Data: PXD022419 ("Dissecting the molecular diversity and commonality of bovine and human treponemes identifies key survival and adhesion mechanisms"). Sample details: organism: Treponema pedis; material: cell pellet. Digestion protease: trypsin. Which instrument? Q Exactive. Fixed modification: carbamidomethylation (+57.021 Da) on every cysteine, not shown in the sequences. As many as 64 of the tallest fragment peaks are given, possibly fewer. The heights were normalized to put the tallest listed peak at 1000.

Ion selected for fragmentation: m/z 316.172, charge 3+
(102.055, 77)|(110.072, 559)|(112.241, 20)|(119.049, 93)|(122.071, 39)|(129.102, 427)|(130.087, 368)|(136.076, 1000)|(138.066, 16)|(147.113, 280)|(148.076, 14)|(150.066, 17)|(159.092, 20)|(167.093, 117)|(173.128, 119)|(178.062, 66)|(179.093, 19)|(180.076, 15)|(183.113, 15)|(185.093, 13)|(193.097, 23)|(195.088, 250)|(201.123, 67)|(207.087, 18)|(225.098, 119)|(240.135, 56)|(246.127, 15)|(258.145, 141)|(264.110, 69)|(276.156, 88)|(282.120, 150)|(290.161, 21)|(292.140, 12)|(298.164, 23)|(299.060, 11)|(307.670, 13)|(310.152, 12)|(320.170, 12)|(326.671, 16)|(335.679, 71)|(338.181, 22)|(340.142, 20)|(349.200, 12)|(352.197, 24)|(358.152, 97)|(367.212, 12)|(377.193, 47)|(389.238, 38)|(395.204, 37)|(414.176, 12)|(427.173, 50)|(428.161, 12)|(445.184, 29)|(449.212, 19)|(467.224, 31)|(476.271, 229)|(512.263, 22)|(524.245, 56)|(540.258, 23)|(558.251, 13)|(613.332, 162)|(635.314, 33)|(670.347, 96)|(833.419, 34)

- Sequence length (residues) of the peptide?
  Length: 8 residues.

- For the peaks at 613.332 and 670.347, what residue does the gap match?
  They sit 57.015 apart, and that matches glycine (G) (residue mass 57.021).

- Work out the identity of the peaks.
  147.113 y1 +K
276.156 y2 +E
389.238 y3 +L
476.271 y4 +S
613.332 y5 +H
670.347 y6 +G
335.679 y6 2+
833.419 y7 +Y
129.102 y1-H2O
130.087 y1-NH3
258.145 y2-H2O
298.164 y5-H2O 2+
326.671 y6-H2O 2+
540.258 b5-H2O
167.093 int GH-CO
173.128 int SL-CO
183.113 int SL-H2O
195.088 int GH
201.123 int SL
207.087 int HS-H2O
225.098 int HS
264.110 int GHS-H2O
282.120 int GHS
320.170 int HSL-H2O
338.181 int HSL
358.152 int YGH
395.204 int GHSL
445.184 int YGHS
467.224 int HSLE
102.055 imm(E)
110.072 imm(H)
136.076 imm(Y)

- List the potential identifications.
  IYGHSLEK
Confidence: 99%
Not ruled out: n/a

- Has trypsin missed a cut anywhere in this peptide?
  No missed cleavages.

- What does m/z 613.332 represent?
  The peak at m/z 613.332 is the ion y5, which here means the last 5 residues (HSLEK), charge 1+.

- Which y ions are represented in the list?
  y1, y2, y3, y4, y5, y6 and y7.